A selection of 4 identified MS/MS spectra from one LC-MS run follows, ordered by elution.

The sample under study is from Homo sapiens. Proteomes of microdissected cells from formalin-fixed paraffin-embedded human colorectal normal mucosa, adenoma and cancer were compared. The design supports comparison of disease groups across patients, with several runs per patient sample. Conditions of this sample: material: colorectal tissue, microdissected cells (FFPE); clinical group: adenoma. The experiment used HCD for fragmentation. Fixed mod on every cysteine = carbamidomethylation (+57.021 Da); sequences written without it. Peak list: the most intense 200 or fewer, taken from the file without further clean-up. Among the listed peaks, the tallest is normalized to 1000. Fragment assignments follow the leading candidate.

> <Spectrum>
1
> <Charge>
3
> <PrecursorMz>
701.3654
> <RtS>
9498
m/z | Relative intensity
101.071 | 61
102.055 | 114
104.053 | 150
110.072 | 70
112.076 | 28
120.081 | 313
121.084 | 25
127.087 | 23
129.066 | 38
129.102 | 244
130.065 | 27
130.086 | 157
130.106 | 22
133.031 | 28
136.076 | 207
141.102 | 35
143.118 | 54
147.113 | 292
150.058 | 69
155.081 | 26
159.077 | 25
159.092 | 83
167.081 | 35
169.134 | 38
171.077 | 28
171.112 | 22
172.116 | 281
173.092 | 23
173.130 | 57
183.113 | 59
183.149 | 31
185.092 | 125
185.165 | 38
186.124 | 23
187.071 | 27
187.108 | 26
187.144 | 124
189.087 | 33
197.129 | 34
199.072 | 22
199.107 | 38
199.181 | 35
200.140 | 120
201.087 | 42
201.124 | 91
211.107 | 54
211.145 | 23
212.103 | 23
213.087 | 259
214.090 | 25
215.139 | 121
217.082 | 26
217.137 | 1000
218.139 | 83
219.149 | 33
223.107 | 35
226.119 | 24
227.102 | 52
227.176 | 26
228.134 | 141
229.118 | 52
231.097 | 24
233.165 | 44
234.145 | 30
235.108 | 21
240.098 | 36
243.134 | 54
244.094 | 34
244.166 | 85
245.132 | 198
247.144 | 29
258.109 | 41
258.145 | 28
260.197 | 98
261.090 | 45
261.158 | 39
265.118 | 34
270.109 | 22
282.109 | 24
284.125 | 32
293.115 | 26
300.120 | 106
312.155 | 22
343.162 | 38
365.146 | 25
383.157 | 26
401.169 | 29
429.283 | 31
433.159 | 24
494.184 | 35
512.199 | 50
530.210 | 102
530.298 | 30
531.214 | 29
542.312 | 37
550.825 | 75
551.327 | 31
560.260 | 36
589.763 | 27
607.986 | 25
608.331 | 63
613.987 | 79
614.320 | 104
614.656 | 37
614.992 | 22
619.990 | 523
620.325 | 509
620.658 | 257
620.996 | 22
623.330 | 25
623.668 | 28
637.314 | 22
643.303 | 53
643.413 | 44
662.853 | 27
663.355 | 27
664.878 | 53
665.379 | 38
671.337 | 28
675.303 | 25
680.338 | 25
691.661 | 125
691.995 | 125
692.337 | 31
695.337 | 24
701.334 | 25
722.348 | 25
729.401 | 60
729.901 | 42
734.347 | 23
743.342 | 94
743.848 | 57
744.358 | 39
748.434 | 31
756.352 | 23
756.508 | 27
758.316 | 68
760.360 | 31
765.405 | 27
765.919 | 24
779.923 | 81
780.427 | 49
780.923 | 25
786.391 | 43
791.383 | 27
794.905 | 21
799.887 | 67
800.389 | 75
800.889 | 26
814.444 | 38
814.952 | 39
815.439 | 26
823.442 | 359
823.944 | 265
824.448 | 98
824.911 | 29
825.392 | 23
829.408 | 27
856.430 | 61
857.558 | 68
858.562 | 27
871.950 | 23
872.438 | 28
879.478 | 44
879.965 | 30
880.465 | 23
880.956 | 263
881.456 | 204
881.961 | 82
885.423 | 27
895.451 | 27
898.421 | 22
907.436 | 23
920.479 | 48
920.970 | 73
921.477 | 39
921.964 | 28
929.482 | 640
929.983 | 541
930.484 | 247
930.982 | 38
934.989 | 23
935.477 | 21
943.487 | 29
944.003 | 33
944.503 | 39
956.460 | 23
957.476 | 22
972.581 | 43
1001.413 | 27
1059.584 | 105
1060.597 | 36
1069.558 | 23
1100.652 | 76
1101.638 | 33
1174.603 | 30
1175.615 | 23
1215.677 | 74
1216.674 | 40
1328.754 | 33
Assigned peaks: 147.113: y1, 260.197: y2, 187.144: y3++, 756.508: y6, 857.558: y7, 429.283: y7++, 972.581: y8, 1100.652: y9, 550.825: y9++, 1215.677: y10, 1328.754: y11, 664.878: y11++, 729.401: y12++, 779.923: y13++, 823.442: y14++, 880.956: y15++, 929.482: y16++, 619.990: y16+++, 245.132: b2, 129.102: y1-H2O, 130.086: y1-NH3, 542.312: y9-NH3++, 814.444: y14-H2O++, 871.950: y15-H2O++, 872.438: y15-NH3++, 920.479: y16-H2O++, 920.970: y16-NH3++, 217.137: a2, 171.077: int(ST-H2O), 183.149: int(LP-CO), 185.092: int(PD-CO), 189.087: int(ST), 197.129: int(TI-H2O), 199.072: int(DT-H2O), 199.181: int(II-CO), 200.140: int(IN-CO), 201.124: int(ID-CO), 211.145: int(LP), 213.087: int(PD), 215.139: int(TI), 217.082: int(DT), 227.176: int(II), 228.134: int(IN), 229.118: int(ID), 231.097: int(TE), 243.134: int(EI), 244.094: int(DQ), 282.109: int(PDS-H2O), 300.120: int(PDS), 401.169: int(PDST), 433.159: int(DSTE), 530.210: int(PDSTE), 101.071: Imm-Q, 102.055: Imm-E, 104.053: Imm-M, 130.106: y1-H2O iso1, 214.090: int(PD) iso1, 218.139: a2 iso1, 531.214: int(PDSTE) iso1, 551.327: y9++ iso1, 620.325: y16+++ iso1, 620.658: y16+++ iso2, 620.996: y16+++ iso3, 665.379: y11++ iso1, 729.901: y12++ iso1, 780.427: y13++ iso1, 780.923: y13++ iso2, 814.952: y14-H2O++ iso1, 823.944: y14++ iso1, 824.448: y14++ iso2, 858.562: y7 iso1, 881.456: y15++ iso1, 881.961: y15++ iso2, 921.477: y16-NH3++ iso1, 929.983: y16++ iso1, 930.484: y16++ iso2, 930.982: y16++ iso3, 1216.674: y10 iso1
Sequences that fit:
- MLPDSTEIDQDTINRIIK (0.99)

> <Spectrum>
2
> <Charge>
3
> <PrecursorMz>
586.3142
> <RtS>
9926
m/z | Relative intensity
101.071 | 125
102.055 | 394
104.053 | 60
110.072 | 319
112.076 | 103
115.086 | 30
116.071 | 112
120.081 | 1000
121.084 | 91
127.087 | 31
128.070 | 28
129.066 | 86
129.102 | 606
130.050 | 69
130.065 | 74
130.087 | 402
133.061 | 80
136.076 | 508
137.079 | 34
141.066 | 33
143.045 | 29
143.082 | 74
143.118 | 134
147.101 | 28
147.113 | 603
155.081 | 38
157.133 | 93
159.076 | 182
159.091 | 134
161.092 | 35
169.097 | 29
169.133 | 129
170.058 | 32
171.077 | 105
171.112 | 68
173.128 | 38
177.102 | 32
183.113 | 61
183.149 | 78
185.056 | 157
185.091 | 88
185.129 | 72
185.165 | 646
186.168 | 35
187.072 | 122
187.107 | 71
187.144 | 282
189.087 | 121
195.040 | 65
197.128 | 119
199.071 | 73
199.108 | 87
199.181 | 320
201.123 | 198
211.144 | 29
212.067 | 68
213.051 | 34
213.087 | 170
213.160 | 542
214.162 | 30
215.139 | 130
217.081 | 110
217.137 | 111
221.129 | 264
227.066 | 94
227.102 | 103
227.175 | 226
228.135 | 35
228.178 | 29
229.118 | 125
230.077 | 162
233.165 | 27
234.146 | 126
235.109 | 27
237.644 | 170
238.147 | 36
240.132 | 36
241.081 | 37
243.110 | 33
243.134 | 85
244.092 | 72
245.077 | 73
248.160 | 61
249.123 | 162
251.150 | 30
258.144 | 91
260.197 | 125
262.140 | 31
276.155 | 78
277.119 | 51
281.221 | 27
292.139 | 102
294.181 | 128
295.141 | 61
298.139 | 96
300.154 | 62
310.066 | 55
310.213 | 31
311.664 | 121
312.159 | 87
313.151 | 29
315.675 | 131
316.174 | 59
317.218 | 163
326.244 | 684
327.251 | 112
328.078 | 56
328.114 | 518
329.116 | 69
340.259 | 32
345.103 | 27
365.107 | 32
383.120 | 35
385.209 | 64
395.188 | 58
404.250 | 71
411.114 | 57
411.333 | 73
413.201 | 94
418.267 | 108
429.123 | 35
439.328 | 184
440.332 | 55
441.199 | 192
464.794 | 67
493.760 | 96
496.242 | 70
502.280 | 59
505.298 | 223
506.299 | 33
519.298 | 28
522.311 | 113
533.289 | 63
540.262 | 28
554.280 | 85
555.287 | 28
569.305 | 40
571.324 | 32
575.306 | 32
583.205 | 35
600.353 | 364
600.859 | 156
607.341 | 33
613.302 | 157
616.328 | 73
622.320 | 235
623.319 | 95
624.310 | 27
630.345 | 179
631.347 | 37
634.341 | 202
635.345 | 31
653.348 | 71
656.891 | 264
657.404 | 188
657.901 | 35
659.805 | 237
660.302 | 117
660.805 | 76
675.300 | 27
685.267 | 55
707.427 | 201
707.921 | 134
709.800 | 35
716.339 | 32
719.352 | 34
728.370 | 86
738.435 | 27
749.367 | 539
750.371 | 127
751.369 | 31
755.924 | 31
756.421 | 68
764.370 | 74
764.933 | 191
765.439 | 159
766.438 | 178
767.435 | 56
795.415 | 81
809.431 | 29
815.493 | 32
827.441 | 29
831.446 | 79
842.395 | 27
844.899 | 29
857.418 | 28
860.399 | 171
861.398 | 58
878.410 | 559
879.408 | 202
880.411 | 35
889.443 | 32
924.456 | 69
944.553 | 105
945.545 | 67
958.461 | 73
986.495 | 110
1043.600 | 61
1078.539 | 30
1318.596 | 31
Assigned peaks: 147.113: y1, 260.197: y2, 317.218: y3, 418.267: y4, 505.298: y5, 634.341: y6, 749.367: y7, 878.410: y8, 1318.596: y12, 659.805: y12++, 213.160: b2, 326.244: b3, 439.328: b4, 766.438: b7, 129.102: y1-H2O, 130.087: y1-NH3, 201.123: y4-NH3++, 616.328: y6-H2O, 860.399: y8-H2O, 764.370: y14-NH3++, 185.165: a2, 411.333: a4, 738.435: a7, 328.114: int(PDD), 340.259: int(ILL), 441.199: int(LPDD), 685.267: int(PDDIED), 102.055: Imm-E, 186.168: a2 iso1, 214.162: b2 iso1, 327.251: b3 iso1, 329.116: int(PDD) iso1, 440.332: b4 iso1, 506.299: y5 iso1, 635.345: y6 iso1, 660.302: y12++ iso1, 660.805: y12++ iso2, 750.371: y7 iso1, 751.369: y7 iso2, 767.435: b7 iso1, 861.398: y8-H2O iso1, 879.408: y8 iso1, 880.411: y8 iso2
Sequences that fit:
- VILLPDDIEDESTGLK (0.99)

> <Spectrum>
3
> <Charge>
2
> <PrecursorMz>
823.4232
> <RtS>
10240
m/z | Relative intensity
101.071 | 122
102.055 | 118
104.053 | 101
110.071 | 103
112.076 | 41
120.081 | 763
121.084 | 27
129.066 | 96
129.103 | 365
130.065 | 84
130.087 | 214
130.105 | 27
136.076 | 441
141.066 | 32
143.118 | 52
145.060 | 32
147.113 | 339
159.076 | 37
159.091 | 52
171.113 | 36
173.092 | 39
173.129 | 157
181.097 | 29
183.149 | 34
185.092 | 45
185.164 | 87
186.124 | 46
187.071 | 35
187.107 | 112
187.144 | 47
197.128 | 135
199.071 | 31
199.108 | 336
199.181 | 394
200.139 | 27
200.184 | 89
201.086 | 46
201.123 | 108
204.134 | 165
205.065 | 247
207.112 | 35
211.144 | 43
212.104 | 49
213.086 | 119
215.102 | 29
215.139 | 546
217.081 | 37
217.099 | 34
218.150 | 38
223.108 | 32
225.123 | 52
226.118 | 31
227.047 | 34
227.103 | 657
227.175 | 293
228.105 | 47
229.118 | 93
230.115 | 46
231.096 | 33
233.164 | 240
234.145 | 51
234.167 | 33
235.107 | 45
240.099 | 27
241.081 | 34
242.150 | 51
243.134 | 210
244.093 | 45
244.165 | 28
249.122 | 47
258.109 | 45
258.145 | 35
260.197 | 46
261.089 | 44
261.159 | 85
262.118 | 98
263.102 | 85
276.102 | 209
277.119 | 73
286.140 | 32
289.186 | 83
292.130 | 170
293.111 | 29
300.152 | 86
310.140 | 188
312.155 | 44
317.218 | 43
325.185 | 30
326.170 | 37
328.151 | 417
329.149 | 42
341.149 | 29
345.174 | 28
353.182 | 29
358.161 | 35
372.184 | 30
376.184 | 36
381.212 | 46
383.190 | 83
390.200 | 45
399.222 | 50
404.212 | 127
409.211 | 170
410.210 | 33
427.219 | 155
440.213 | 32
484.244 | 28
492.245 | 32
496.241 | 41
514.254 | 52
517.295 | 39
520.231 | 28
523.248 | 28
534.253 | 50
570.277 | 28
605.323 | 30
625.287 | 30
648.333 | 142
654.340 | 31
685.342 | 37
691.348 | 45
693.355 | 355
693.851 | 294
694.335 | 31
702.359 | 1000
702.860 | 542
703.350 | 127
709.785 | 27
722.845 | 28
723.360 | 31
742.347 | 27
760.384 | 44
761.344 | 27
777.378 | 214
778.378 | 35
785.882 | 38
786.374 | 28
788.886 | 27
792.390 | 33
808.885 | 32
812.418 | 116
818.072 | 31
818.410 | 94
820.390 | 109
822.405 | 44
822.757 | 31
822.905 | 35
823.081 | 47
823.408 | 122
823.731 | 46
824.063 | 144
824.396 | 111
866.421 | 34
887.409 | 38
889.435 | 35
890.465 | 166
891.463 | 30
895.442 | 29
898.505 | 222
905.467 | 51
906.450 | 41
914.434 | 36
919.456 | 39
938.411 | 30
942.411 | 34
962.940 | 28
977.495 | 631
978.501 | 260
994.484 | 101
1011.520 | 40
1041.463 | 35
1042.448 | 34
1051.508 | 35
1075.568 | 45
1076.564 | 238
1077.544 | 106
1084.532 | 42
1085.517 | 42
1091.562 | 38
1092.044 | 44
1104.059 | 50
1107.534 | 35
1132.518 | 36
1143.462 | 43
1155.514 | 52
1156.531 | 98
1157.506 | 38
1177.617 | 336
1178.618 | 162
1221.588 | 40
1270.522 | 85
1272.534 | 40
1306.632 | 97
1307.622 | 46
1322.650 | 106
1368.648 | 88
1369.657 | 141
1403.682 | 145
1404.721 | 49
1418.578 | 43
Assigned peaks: 147.113: y1, 218.150: y2, 289.186: y3, 404.212: y4, 517.295: y5, 648.333: y6, 777.378: y7, 890.465: y8, 977.495: y9, 1076.564: y10, 1177.617: y11, 1306.632: y12, 1403.682: y13, 702.359: y13++, 243.134: b2, 570.277: b5, 129.103: y1-H2O, 130.087: y1-NH3, 200.139: y2-H2O, 201.123: y2-NH3, 693.355: y13-H2O++, 225.123: b2-H2O, 102.055: a1, 215.139: a2, 258.109: int(DAA), 300.152: int(LDA), 310.140: int(PET-H2O), 328.151: int(PET), 427.219: int(PETV), 104.053: Imm-M, 130.105: y1-H2O iso1, 693.851: y13-H2O++ iso1, 702.860: y13++ iso1, 778.378: y7 iso1, 891.463: y8 iso1, 978.501: y9 iso1, 1178.618: y11 iso1
Sequences that fit:
- EIPETVSLEMLDAAK (0.99)

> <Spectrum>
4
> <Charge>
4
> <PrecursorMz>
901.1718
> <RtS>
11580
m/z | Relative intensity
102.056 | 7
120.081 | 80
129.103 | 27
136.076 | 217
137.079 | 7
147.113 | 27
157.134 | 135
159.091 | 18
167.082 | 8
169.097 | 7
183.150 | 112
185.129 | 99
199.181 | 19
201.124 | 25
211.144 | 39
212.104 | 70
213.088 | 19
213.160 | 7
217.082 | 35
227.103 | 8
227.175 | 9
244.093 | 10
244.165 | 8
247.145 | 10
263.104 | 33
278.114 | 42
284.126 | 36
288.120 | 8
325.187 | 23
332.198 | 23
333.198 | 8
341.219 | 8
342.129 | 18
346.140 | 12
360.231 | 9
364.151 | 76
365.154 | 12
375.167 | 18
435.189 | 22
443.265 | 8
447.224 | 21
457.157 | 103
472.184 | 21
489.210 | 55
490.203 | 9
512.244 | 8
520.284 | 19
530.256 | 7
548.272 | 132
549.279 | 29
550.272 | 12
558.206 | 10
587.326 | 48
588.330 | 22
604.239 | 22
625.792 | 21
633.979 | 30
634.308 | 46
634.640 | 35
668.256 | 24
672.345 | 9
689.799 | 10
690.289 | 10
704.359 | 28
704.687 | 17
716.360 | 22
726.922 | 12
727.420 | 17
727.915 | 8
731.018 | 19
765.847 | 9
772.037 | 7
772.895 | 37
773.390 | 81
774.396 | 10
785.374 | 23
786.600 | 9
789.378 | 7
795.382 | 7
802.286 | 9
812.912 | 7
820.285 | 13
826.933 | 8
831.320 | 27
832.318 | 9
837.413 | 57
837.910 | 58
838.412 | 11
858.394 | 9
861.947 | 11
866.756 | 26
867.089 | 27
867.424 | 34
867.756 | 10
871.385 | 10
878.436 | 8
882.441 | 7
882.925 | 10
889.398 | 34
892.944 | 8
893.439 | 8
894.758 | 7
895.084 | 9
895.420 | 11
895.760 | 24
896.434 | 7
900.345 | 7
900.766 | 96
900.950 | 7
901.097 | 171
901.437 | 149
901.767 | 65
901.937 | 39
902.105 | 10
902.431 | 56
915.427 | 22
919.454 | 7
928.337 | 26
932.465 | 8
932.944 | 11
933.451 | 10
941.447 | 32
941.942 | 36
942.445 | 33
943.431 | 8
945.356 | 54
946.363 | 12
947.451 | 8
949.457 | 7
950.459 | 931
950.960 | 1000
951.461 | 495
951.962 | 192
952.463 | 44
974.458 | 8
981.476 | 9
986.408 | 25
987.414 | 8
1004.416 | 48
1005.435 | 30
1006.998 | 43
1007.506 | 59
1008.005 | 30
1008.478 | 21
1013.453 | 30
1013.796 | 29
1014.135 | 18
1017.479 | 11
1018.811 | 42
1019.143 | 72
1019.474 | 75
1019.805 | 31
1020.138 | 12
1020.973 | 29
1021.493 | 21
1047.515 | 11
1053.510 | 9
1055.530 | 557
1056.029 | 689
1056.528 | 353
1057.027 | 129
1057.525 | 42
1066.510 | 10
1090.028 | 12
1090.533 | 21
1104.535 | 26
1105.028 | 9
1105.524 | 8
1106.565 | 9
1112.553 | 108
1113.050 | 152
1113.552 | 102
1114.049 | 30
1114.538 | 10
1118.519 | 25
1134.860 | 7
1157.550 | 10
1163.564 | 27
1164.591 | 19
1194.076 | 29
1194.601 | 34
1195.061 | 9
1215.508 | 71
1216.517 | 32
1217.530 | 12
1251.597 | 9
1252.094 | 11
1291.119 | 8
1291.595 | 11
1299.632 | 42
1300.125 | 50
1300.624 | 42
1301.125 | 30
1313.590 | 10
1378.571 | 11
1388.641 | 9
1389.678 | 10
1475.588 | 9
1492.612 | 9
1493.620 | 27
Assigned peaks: 587.326: y6, 716.360: y7, 773.390: y8, 772.895: y15++, 837.413: y16++, 950.459: y18++, 633.979: y18+++, 1006.998: y19++, 1055.530: y20++, 1112.553: y21++, 1194.076: y22++, 1299.632: y24++, 866.756: y24+++, 1018.811: y28+++, 185.129: b2, 332.198: b3, 447.224: b4, 548.272: b5, 889.398: b8, 1004.416: b9, 1215.508: b11, 1378.571: b12, 1492.612: b13, 941.447: y9-H2O, 1291.119: y24-NH3++, 530.256: b5-H2O, 871.385: b8-H2O, 986.408: b9-H2O, 1475.588: b13-NH3, 1313.590: b24-NH3++, 157.134: a2, 183.150: int(PL-CO), 211.144: int(PL), 212.104: int(PN), 213.088: int(PD), 217.082: int(DT), 227.103: int(PE), 244.093: int(GEG), 263.104: int(FD), 278.114: int(NY), 325.187: int(NPL), 342.129: int(PDE), 346.140: int(FDT-H2O), 364.151: int(FDT), 375.167: int(PNY), 457.157: int(PDED), 489.210: int(PNYN), 512.244: int(PEER), 668.256: int(PDEDPN), 102.056: Imm-E, 120.081: Imm-F, 136.076: Imm-Y, 159.091: Imm-W, 137.079: Imm-Y iso1, 333.198: b3 iso1, 365.154: int(FDT) iso1, 549.279: b5 iso1, 588.330: y6 iso1, 634.308: y18+++ iso1, 634.640: y18+++ iso2, 774.396: y8 iso1, 837.910: y16++ iso1, 838.412: y16++ iso2, 867.089: y24+++ iso1, 867.424: y24+++ iso2, 867.756: y24+++ iso3, 942.445: y9-H2O iso1, 950.960: y18++ iso1, 951.461: y18++ iso2, 951.962: y18++ iso3, 987.414: b9-H2O iso1, 1007.506: y19++ iso1, 1008.005: y19++ iso2, 1019.143: y28+++ iso1, 1019.474: y28+++ iso2, 1019.805: y28+++ iso3, 1056.029: y20++ iso1, 1056.528: y20++ iso2, 1057.027: y20++ iso3, 1113.050: y21++ iso1, 1113.552: y21++ iso2, 1114.049: y21++ iso3, 1216.517: b11 iso1, 1217.530: b11 iso2, 1300.125: y24++ iso1, 1300.624: y24++ iso2, 1301.125: y24++ iso3
Sequences that fit:
- AIFDTPDEDPNYNPLPEERPGGFAWGEGQRLGG (0.99)